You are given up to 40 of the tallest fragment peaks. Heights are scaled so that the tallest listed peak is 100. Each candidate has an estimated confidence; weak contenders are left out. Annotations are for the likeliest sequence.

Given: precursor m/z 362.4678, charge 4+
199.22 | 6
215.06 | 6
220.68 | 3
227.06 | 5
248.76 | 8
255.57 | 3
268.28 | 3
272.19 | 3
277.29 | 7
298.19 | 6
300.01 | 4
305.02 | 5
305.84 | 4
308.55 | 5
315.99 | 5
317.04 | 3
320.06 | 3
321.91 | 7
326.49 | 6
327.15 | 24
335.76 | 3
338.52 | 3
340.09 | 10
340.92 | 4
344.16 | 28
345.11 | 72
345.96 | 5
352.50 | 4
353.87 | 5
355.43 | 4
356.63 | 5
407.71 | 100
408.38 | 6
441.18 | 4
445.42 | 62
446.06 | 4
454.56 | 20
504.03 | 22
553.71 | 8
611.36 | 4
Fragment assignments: 199.22 a2+, 227.06 b2+, 407.71 y10+++, 441.18 b4+, 445.42 y11+++ or y7-H2O++, 454.56 y7++, 504.03 y8++
Plausible peptides: {"LLDVVPKEIHQR": "probable"}
Elemental formula: C65H111N19O18
Calculated monoisotopic mass: 1445.8354 Da
Precursor mass error: +4.6 ppm
Explained intensity: 45%
Cleavages seen: 3 of 11
Protein match: fructose-bisphosphatase (Tb09.211.0540, Q38EA4)
Protein positions: 305-316
Order not shown by the fragments: D3-V4, P6-R12

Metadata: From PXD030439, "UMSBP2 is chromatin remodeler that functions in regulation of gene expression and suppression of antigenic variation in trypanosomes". In terms of species, the sample is from Trypanosoma brucei. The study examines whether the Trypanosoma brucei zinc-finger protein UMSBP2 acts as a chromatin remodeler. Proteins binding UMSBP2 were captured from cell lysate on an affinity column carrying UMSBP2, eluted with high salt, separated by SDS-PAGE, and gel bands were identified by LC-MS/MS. Conditions of this sample: material: cell lysate; treatment: affinity pull-down with TbUMSBP2 bait; extract: high-salt eluate, SDS-PAGE gel band, tryptic digest. Digestion enzyme: trypsin. MS/MS on LTQ Orbitrap, fragmentation by CID. MS2 resolution: low (0.5 m/z tolerance).